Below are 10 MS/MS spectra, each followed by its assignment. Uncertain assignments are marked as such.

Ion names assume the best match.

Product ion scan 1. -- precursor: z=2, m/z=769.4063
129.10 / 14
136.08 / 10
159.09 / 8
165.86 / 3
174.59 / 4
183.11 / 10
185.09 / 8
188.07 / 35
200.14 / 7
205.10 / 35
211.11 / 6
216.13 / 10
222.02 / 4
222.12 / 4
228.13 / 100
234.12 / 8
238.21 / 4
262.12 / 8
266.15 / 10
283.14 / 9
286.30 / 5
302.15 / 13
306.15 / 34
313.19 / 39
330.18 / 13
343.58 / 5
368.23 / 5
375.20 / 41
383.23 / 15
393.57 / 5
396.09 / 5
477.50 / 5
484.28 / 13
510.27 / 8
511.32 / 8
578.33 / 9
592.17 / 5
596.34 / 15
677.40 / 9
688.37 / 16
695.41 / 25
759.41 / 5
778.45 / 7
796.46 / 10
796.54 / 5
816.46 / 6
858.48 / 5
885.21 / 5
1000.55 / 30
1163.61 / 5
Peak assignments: {"b2": 228.13, "b3": 375.20, "internal-PSK": 313.19, "y1": 205.10, "y2": 306.15, "y9": 1000.55, "y6": 688.37, "internal-PSVV": 383.23, "internal-PSKPSV": 596.34, "internal-PSVVT": 484.28, "internal-SK": 216.13, "Y immonium": 136.08, "W immonium": 159.09, "internal-PS": 185.09, "internal-NF-CO": 234.12, "internal-NF": 262.12, "a2": 200.14, "y7": 816.46, "b2-NH3": 211.11, "y10": 1163.61}
Best match: INFYPSKPSVVTW
Confidence in the match: 99%
Error: +0.2 ppm
Backbone bonds with an ion: 7 of 12
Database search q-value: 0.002
Observed mass: 1536.798 Da
Residues whose order the peaks leave open: I1-N2, P5-S6, P8-V11

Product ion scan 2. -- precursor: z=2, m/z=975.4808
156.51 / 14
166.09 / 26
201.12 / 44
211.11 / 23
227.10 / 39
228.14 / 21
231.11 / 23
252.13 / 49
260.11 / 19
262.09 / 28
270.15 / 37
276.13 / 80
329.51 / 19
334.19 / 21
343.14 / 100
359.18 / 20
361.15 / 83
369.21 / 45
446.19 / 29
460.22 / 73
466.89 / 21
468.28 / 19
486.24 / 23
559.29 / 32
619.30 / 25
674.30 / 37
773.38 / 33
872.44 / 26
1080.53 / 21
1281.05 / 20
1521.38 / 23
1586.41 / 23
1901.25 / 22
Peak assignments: nothing assigned
Best match: unknown
Observed mass: 1948.947 Da

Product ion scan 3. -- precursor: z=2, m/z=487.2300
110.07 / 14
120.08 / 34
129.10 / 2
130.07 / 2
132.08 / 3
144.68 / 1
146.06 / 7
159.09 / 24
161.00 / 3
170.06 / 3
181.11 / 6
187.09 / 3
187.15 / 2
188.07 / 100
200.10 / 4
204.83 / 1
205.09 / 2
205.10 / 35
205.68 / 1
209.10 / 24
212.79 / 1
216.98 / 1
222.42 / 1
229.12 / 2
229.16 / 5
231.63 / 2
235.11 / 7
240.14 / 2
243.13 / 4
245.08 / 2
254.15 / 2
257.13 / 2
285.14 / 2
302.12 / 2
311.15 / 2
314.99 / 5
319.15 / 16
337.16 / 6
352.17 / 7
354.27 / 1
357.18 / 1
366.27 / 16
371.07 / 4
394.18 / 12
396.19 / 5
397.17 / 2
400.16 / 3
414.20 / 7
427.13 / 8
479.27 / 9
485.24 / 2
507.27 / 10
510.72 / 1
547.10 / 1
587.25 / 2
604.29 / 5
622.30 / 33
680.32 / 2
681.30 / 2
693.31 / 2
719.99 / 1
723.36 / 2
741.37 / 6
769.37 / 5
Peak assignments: {"y1": 205.10, "F immonium": 120.08, "b6": 622.30, "W immonium": 159.09, "b2": 209.10, "b3-H2O": 319.15, "H immonium": 110.07, "b4": 394.18, "b5": 507.27, "a5": 479.27, "y2": 352.17, "internal-QGID": 414.20, "a2": 181.11, "a7": 741.37, "b3": 337.16, "b6-H2O": 604.29, "b7": 769.37, "internal-AQ": 200.10, "y1-H2O": 187.09, "internal-ID": 229.12, "internal-AQG": 257.13}
Best match: HAQGIDFW
Confidence in the match: 95%
Error: +0.1 ppm
Backbone bonds with an ion: 6 of 7
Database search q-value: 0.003
Observed mass: 972.445 Da
Residues whose order the peaks leave open: H1-A2

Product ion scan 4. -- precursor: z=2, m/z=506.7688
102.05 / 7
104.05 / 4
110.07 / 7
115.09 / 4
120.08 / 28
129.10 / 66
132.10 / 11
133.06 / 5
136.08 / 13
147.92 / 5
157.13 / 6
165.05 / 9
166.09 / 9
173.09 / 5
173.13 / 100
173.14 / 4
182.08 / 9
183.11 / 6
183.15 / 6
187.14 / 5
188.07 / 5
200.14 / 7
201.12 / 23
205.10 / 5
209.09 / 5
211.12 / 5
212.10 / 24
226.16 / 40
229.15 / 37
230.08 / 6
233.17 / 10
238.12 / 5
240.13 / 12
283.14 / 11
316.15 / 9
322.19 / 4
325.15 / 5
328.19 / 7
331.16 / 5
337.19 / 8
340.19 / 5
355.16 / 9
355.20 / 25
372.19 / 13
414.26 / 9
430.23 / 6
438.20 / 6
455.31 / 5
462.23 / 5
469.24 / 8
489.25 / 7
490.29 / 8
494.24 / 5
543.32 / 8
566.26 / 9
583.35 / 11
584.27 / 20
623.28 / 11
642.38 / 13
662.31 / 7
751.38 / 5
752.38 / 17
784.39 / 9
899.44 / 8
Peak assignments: {"a2": 173.13, "y2": 229.15, "internal-PKE": 355.20, "b2": 201.12, "y5": 583.35, "y1": 132.10, "b7": 784.39, "b3": 316.15, "internal-NPKE": 469.24, "internal-PKE-H2O": 337.19, "E immonium": 102.05, "b2-H2O": 183.11, "y3-H2O": 340.19}
Best match: SLDNPKEPL
Confidence in the match: 85%
Error: -0.6 ppm
Backbone bonds with an ion: 5 of 8
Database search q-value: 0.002
Observed mass: 1011.523 Da
Residues whose order the peaks leave open: S1-L2, P5-E7

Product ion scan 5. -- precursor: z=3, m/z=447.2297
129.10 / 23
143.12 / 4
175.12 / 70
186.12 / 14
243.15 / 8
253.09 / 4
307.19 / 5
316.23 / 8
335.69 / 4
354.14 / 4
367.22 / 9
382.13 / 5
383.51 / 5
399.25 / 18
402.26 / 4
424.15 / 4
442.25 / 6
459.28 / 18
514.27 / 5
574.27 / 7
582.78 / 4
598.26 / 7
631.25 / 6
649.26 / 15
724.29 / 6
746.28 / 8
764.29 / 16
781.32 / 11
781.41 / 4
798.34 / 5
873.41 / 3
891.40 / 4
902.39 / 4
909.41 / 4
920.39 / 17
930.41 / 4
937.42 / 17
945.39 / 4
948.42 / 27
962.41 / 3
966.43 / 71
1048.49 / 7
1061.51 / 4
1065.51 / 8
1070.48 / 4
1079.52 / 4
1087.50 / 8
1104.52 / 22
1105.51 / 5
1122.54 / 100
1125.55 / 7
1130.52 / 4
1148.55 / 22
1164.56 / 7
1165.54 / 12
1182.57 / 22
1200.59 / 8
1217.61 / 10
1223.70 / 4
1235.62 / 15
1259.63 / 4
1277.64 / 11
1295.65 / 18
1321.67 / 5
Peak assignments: nothing assigned
Best match: none found
Observed mass: 1338.667 Da

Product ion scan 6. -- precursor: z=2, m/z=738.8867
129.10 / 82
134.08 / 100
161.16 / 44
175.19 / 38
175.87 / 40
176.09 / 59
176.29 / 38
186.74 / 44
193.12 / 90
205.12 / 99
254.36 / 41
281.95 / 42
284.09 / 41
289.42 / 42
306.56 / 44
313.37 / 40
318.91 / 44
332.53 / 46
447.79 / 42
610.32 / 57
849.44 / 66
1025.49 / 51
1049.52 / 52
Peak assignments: nothing assigned
Best match: unknown
Observed mass: 1475.759 Da

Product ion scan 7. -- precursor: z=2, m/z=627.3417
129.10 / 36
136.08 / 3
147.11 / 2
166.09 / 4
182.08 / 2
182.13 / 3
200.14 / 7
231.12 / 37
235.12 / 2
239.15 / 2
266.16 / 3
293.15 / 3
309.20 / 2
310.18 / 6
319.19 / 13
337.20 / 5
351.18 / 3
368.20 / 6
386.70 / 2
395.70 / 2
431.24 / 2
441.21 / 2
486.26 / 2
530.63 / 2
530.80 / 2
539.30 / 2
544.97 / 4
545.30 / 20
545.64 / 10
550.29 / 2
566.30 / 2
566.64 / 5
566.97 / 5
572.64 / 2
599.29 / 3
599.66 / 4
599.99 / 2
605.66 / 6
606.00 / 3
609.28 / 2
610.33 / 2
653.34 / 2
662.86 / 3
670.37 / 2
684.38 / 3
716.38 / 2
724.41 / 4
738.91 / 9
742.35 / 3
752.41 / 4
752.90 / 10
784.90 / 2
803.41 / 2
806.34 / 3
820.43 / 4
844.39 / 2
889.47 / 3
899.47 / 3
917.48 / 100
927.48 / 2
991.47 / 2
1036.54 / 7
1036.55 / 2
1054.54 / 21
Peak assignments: {"y8": 917.48, "y9": 1054.54, "b3-H2O": 319.19, "y9-H2O": 1036.54, "b2": 200.14, "internal-PNR": 368.20, "b3": 337.20, "y7": 820.43, "y1": 166.09, "b2-H2O": 182.13, "internal-KH": 266.16, "y8-H2O": 899.47, "internal-HP": 235.12, "b9-H2O²⁺": 486.26, "a3": 309.20, "y7-NH3": 803.41, "y5": 550.29, "internal-PNRPST": 653.34}
Best match: AKHPNRPSTVF
Confidence in the match: 95%
Error: +1.0 ppm
Backbone bonds with an ion: 5 of 10
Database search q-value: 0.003
Observed mass: 1252.669 Da
Residues whose order the peaks leave open: A1-K2, N5-R6, P7-V10

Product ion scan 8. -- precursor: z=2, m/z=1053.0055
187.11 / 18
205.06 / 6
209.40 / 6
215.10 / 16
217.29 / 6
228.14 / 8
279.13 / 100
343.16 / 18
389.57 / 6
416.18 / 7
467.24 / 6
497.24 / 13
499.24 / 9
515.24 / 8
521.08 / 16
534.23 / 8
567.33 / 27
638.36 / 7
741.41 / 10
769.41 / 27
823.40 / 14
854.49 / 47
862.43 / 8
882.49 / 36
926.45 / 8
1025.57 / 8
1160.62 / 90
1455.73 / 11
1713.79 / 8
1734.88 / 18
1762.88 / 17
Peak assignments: {"y2": 279.13, "y10": 1160.62, "internal-PRVVD": 567.33, "b3": 343.16, "a2": 187.11, "b17-CH4SO": 1762.88, "b2": 215.10, "b5-H2O": 497.24, "y13-CH4SO": 1455.73, "internal-VQ": 228.14, "b16": 1713.79, "b5": 515.24, "internal-PRVVDA": 638.36}
Best match: DVQATAPM(ox)DPRVVDAMLPY
Confidence in the match: 90%
Error: -0.2 ppm
Backbone bonds with an ion: 6 of 18
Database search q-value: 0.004
Observed mass: 2103.996 Da
Residues whose order the peaks leave open: D1-V2, A4-T5, A6-D9, P10-M16, P18-Y19

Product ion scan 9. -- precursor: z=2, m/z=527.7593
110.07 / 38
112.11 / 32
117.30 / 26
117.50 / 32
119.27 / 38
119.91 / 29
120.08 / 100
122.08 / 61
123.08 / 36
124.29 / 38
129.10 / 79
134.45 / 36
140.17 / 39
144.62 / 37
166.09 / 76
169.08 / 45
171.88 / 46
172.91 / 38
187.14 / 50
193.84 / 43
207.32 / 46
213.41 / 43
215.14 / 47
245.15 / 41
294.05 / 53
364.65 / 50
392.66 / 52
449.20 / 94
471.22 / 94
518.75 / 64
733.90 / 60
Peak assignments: nothing assigned
Best match: unknown
Observed mass: 1053.504 Da

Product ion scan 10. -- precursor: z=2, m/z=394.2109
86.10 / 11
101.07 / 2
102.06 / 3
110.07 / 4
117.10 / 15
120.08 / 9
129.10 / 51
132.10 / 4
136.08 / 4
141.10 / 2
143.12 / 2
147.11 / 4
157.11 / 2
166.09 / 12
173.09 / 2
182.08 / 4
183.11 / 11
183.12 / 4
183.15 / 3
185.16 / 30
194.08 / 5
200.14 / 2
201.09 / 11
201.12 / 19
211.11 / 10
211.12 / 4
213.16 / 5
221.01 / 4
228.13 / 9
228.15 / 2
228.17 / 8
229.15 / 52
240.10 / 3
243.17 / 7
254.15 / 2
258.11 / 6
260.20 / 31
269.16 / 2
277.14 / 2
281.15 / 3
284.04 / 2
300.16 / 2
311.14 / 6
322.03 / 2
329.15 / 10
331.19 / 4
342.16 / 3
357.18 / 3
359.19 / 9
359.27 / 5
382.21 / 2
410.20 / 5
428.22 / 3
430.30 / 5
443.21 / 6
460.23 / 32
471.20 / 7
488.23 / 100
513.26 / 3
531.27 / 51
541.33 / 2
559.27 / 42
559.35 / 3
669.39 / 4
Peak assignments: nothing assigned
Best match: none found
Observed mass: 786.407 Da

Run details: Sample source (organism): Caenorhabditis elegans. The protein sample was treated with chymotrypsin for digestion.